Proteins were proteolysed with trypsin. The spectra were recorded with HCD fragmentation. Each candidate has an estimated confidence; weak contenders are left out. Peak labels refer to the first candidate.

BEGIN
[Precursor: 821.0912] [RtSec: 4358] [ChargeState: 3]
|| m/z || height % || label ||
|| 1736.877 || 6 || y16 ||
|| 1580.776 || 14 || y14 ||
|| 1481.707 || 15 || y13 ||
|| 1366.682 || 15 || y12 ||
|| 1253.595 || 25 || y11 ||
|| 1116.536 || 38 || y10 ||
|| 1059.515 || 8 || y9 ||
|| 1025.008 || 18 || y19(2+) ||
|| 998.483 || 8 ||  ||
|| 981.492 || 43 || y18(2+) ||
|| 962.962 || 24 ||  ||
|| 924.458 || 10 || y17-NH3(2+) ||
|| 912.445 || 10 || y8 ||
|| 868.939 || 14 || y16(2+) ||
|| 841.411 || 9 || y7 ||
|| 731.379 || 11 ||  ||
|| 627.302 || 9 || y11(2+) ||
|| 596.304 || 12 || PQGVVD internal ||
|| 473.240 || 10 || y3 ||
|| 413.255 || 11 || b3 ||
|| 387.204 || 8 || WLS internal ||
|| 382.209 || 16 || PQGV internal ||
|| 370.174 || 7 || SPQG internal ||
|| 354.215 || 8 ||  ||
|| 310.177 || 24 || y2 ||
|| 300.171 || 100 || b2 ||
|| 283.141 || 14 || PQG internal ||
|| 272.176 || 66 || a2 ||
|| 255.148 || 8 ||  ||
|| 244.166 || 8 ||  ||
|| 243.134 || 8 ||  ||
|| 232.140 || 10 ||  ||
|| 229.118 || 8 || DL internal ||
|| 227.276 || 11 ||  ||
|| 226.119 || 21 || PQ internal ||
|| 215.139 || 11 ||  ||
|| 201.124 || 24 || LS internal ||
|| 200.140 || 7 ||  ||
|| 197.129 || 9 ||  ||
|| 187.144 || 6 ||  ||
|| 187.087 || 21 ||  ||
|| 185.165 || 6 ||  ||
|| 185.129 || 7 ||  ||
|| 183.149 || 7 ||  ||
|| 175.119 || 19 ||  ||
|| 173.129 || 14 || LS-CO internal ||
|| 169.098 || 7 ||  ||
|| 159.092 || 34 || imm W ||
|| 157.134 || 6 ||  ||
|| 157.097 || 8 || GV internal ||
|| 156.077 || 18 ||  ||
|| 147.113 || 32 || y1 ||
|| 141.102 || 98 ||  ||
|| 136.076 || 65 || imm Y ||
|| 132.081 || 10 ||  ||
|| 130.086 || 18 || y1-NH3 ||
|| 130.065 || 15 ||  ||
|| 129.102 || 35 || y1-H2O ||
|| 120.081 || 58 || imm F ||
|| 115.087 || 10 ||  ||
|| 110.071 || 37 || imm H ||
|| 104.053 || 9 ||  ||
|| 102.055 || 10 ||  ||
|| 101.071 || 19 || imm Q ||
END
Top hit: IWLSPQGVVDLHGFATN(-17.03)GLYYK (0.70); something else (0.30)
Observed mass: 2460.252 Da